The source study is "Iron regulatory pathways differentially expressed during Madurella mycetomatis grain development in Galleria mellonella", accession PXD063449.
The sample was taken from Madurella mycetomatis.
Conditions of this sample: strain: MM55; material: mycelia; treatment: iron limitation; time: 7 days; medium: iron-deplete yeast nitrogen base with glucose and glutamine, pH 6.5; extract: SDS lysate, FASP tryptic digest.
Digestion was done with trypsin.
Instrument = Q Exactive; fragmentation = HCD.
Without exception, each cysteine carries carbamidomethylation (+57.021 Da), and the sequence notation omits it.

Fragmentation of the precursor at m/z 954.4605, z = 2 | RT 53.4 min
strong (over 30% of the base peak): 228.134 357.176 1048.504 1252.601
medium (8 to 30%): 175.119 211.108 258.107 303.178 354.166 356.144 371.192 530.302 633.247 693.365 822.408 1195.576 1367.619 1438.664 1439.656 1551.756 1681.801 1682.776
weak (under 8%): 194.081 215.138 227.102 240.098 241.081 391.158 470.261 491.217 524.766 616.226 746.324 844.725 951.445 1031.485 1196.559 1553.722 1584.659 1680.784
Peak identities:
y1: 175.119
y2: 303.178
y4: 530.302
y5: 693.365
y6: 822.408
y7: 951.445
y8: 1048.504
y9: 1195.576
y10: 1252.601
y11: 1367.619
y12: 1438.664
y13: 1551.756
y14: 1680.784
b2: 228.134
b3: 357.176
b4: 470.261
y8-17: 1031.485
b2-17: 211.108
internal-PE: 227.102
internal-QE-18: 240.098
internal-QE: 258.107
internal-PEE: 356.144
internal-QEL: 371.192
internal-ADGF: 391.158
internal-PEEYN: 633.247
y12 M+1: 1439.656
y14 M+1: 1681.801
Candidate sequences:
- VQELADGFPEEYNIQR (prob. 0.99)
Modified residues: none; Molecular formula: C84H126N22O29; Calculated mass: 1906.9061 Da; Precursor error: +0.2 ppm; Matched intensity: 87%; Organism: Madurella mycetomatis; Measured neutral mass: 1906.906 Da; Residues the ladder does not order: V1-Q2, N13-I14